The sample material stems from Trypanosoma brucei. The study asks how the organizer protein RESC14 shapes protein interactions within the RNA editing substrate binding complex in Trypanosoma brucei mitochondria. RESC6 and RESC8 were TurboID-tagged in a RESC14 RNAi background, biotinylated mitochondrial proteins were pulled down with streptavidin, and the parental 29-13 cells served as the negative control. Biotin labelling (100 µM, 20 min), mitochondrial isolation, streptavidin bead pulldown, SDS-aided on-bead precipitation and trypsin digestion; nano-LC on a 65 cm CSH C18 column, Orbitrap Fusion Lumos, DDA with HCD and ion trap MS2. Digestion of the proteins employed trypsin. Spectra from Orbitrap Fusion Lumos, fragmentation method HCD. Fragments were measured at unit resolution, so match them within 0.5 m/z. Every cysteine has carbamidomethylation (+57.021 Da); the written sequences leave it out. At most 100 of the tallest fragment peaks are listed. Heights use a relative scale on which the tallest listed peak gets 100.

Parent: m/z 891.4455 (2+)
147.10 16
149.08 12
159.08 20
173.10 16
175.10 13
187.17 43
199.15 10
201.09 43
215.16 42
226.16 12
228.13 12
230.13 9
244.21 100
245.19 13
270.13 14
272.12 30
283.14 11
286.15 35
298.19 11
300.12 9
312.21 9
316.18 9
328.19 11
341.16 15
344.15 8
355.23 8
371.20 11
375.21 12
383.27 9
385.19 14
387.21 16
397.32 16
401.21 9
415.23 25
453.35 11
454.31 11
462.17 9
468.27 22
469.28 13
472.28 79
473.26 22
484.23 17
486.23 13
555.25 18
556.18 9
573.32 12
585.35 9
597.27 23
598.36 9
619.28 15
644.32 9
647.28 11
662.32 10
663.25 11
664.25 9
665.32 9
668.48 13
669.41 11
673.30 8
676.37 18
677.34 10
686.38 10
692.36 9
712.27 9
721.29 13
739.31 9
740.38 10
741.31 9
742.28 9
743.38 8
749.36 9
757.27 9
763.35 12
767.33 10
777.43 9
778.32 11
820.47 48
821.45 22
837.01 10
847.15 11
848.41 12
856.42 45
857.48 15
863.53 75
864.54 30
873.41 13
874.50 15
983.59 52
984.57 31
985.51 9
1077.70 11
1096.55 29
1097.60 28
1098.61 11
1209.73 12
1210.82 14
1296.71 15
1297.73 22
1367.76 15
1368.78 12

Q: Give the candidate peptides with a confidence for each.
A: DVAEASLIYGSGFPMPK
Confidence: confident

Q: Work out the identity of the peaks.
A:
- 244.21: y2
- 472.28: y4
- 983.59: y9
- 820.47: y8
- 187.17: a2
- 215.16: b2
- 286.15: b3
- 984.57: y9 13C
- 1096.55: y10
- 415.23: b4
- 473.26: y4 13C
- 468.27: b5-H2O
- 821.45: y8 13C
- 676.37: y6
- 555.25: b6-H2O
- 387.21: a4
- 147.10: y1
- 1296.71: y12
- 1367.76: y13
- 619.28: y5
- 486.23: b5
- 573.32: b6
- 375.21: y3
- 1209.73: y11
- 226.16: y2-H2O
- 763.35: y7
- 1368.78: y13 13C
- 454.31: y4-H2O
- 686.38: b7
- 677.34: y6 13C

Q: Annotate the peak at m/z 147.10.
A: The peak at m/z 147.10 is y1: the last residue (K), charge 1+.